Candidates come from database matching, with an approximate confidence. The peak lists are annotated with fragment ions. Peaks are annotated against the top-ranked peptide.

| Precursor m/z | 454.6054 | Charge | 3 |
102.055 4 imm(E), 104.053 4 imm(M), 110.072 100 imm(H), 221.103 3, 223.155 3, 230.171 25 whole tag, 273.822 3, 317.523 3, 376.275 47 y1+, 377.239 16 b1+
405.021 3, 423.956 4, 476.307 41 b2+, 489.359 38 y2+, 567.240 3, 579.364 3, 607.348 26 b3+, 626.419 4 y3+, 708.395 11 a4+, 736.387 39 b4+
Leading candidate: (tmt)-FVMEHLK(tmt)
Reliability: 0.99
PTMs: a TMT 6/10/11-plex tag on the N-terminus and a TMT 6/10/11-plex tag on K7; Precursor mass error: +0.1 ppm; Backbone bonds with an ion: 6 of 6; From protein: Fructosamine-3-kinase (FN3K, Q9H479); Position in protein: 86-92; Observed mass: 1360.794 Da; Cleavage: one end was not made by the enzyme

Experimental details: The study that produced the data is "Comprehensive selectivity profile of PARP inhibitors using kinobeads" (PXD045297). Species sampled: Homo sapiens. Sample details: material: lysate mix of HEK293, K-562, HepG2 cells and placenta; method: kinobeads pull-down, TMT labelled. The peptides result from digestion with trypsin.